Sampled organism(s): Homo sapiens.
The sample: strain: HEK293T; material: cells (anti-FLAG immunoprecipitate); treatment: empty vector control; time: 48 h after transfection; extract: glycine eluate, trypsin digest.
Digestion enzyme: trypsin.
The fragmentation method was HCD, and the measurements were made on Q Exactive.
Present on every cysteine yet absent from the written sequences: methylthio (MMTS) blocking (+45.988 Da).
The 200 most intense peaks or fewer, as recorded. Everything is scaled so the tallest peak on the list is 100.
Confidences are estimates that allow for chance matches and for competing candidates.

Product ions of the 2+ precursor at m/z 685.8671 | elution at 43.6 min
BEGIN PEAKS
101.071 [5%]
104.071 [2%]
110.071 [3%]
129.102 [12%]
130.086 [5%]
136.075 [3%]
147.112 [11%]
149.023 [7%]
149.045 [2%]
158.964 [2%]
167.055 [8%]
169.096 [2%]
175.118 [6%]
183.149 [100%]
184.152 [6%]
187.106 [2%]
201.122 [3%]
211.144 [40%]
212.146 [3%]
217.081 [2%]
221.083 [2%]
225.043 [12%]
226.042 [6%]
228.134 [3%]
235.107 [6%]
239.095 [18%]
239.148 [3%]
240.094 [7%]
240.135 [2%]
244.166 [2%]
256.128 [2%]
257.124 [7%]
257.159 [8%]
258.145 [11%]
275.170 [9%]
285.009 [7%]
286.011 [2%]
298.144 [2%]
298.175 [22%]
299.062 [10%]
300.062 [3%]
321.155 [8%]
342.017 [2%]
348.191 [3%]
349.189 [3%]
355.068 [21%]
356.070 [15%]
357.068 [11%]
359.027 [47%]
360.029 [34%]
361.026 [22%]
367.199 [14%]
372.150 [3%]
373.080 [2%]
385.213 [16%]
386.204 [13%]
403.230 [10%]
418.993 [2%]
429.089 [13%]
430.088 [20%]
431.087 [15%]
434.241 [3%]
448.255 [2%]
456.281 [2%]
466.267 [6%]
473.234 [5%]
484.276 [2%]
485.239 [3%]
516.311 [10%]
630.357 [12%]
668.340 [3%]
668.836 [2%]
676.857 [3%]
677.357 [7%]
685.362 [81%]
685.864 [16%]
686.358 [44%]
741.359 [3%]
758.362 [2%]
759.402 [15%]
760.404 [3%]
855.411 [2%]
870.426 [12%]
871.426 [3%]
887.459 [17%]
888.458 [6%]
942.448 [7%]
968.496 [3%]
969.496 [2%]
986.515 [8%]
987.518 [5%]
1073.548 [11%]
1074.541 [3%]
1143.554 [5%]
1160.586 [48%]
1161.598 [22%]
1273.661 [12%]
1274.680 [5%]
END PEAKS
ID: PLSSVQENIQQK [confident]
Modifications: none
Explained intensity: 52%
Bond coverage: 11 of 11
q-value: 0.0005
Species: Homo sapiens
Precursor neutral mass: 1369.720 Da
Fragment annotation: [(147.112, "y1 +K"), (275.170, "y2 +Q"), (403.230, "y3 +Q"), (516.311, "y4 +I"), (630.357, "y5 +N"), (759.402, "y6 +E"), (887.459, "y7 +Q"), (986.515, "y8 +V"), (1073.548, "y9 +S"), (1160.586, "y10 +S"), (1273.661, "y11 +L"), (211.144, "b2 +PL"), (298.175, "b3 +S"), (385.213, "b4 +S"), (484.276, "b5 +V"), (855.411, "b8 +QEN"), (968.496, "b9 +I"), (129.102, "y1-H2O"), (130.086, "y1-NH3"), (257.159, "y2-H2O"), (258.145, "y2-NH3"), (386.204, "y3-NH3"), (870.426, "y7-NH3"), (1143.554, "y10-NH3"), (367.199, "b4-H2O"), (466.267, "b5-H2O"), (183.149, "a2"), (456.281, "a5"), (676.857, "p-H2O++"), (677.357, "p-NH3++"), (685.864, "p++"), (169.096, "int SV-H2O"), (187.106, "int SV"), (201.122, "int LS"), (228.134, "int VQ"), (257.124, "int QQ"), (372.150, "int QEN"), (101.071, "imm. Q"), (184.152, "a2 13C"), (212.146, "b2 13C"), (760.404, "y6 13C"), (871.426, "y7-NH3 13C"), (888.458, "y7 13C"), (969.496, "b9 13C"), (987.518, "y8 13C"), (1161.598, "y10 13C")]